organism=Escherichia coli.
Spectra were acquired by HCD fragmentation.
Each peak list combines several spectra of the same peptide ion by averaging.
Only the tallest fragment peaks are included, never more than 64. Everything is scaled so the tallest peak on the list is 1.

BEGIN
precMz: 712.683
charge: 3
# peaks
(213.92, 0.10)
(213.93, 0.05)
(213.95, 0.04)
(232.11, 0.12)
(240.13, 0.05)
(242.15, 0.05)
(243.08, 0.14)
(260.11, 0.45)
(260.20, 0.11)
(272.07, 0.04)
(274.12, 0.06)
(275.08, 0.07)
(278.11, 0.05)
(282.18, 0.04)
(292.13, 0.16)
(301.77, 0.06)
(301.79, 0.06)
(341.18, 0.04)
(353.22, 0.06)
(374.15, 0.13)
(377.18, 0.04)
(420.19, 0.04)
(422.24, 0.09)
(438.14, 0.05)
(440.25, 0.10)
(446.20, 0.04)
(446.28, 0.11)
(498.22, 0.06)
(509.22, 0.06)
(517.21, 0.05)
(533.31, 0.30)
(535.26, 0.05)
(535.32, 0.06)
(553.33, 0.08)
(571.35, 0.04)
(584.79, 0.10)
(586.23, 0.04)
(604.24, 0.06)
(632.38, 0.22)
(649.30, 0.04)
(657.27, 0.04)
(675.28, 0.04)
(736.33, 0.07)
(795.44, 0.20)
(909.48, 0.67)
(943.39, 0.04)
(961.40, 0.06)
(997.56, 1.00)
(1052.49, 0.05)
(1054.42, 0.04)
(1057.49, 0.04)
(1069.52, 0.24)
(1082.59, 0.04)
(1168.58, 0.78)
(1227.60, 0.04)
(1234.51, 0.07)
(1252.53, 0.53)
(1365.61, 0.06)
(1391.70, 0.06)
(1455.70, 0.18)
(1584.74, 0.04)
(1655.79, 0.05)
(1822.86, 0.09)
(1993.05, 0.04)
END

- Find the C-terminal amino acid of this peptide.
  Lysine, written K.

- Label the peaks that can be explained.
  y2 260.20, y3 446.28, y4 533.31, y5 632.38, y6 795.44, y7 909.48, y8 1069.52, y8++ 535.26, y9 1168.58, y9++ 584.79, y8-NH3 1052.49, b5-NH3++ 240.13, internal-VC[Carbamidomethyl]N 374.15, internal-NYV 377.18, internal-C[Carbamidomethyl]NY 438.14

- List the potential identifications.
  NKPGVY[Phospho]TKVC[Carbamidomethyl]NYVSWIK (0.95)